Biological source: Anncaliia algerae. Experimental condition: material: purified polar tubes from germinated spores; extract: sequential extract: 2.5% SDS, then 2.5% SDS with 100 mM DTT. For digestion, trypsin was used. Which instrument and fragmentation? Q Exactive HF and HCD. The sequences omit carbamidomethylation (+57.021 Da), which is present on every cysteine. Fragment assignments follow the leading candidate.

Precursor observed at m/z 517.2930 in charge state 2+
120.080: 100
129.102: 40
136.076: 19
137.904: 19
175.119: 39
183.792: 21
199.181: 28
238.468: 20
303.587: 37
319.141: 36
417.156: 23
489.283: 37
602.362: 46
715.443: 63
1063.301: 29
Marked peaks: 175.12 [y1 +R]; 489.28 [y4 +INS]; 602.36 [y5 +L]; 715.44 [y6 +L]; 319.14 [b3 +NGF]; 120.08 [immonium F]
Proposed peptide: NGFLLINSR
Certainty: 99%
Modified residues: none; Error: -0.2 ppm; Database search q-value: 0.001; Protein: Uncharacterized protein (H312_01712, A0A059F1K0); Residues: 122-130; Taxon: Anncaliia algerae; Order not shown by the fragments: N1-F3, I6-S8